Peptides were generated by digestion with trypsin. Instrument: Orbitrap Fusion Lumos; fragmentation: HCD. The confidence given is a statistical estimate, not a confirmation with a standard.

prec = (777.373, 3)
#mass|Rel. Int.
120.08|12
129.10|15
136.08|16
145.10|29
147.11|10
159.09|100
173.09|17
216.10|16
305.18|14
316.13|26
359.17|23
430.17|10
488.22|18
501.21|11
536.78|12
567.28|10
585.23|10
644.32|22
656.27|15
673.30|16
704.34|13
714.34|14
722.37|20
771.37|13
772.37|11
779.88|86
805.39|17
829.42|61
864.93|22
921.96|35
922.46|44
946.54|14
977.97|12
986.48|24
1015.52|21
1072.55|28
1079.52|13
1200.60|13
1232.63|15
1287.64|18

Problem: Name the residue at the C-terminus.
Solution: K = lysine.

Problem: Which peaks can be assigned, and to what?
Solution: 159.09 is Imm-W, 779.88 is y16 2+, 829.42 is y17 2+, 922.46 is y19 2+ iso1, 921.96 is y19 2+, 145.10 is a2, 1072.55 is y10, 316.13 is int(WE), 986.48 is y20 2+, 359.17 is b3, 864.93 is y18 2+, 644.32 is y13 2+, 1015.52 is y9, 722.37 is y15 2+, 1287.64 is y13, 488.22 is b4, 805.39 is y7, 173.09 is b2, 673.30 is b6, 216.10 is int(SGA), 129.10 is y1-H2O, 656.27 is b6-NH3, 305.18 is y3, 1079.52 is y21 2+, 1200.60 is y12, 771.37 is p-H2O 3+, 704.34 is y6, 977.97 is y20-NH3 2+, 120.08 is Imm-F, 536.78 is y10 2+, 772.37 is b7, 501.21 is int(AWEN), 585.23 is b5-NH3, 430.17 is int(WEN), 147.11 is y1, 567.28 is y5

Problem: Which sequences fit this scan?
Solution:
#1 TAWENAVN[Deamidated]GVSGAGPITHFDASK (confidence 0.98)

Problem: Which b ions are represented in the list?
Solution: b2, b3, b4, b6 and b7.

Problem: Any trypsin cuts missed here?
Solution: None.

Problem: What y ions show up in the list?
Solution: y1, y3, y5, y6, y7, y9, y10, y12, y13, y15, y16, y17, y18, y19, y20 and y21.

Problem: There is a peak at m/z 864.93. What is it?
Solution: The peak at m/z 864.93 is assigned to y18 2+, which represents the last 18 residues (AVNGVSGAGPITHFDASK), charge 2+.